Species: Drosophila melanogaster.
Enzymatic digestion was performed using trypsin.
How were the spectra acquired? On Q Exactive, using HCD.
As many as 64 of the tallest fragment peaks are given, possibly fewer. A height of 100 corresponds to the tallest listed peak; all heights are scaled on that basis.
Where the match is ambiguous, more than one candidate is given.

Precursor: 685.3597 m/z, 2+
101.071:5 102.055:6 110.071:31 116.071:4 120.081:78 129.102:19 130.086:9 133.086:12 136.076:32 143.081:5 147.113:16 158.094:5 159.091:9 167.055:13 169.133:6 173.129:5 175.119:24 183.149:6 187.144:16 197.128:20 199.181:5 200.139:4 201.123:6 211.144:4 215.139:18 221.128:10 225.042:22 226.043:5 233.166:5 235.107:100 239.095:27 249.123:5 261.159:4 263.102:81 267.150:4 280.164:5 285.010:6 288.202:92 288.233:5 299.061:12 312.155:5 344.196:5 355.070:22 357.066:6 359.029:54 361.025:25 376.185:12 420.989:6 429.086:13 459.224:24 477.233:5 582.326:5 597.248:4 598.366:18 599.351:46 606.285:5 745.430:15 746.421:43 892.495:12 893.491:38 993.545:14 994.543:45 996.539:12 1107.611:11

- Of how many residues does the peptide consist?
  Peptide length = 11 residues.

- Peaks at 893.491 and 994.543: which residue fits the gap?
  The residue matching the gap of 101.052 is threonine (T), residue mass 101.048.

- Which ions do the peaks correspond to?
  m/z 120.081: imm(F)
m/z 158.094: y1-NH3
m/z 169.133: internal PV-CO
m/z 175.119: y1
m/z 187.144: internal LT-CO
m/z 197.128: internal PV
m/z 215.139: internal LT
m/z 221.128: internal TF-CO
m/z 233.166: internal FL-CO
m/z 235.107: a2
m/z 249.123: internal TF
m/z 261.159: internal FL
m/z 263.102: b2
m/z 288.202: y2
m/z 312.155: internal PVN[Deamidated]
m/z 344.196: internal FPV
m/z 376.185: b3
m/z 459.224: b4-H2O
m/z 477.233: b4
m/z 582.326: y5-NH3
m/z 599.351: y5
m/z 606.285: b5-H2O
m/z 746.421: y6
m/z 893.491: y7
m/z 994.543: y8
m/z 1107.611: y9

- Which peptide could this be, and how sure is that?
  DFLTFFPVN[Deamidated]IR, 0.98

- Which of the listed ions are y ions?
  y1, y2, y5, y6, y7, y8 and y9.

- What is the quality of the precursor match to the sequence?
  Error in ppm: -2.1 (calculated m/z 685.3612).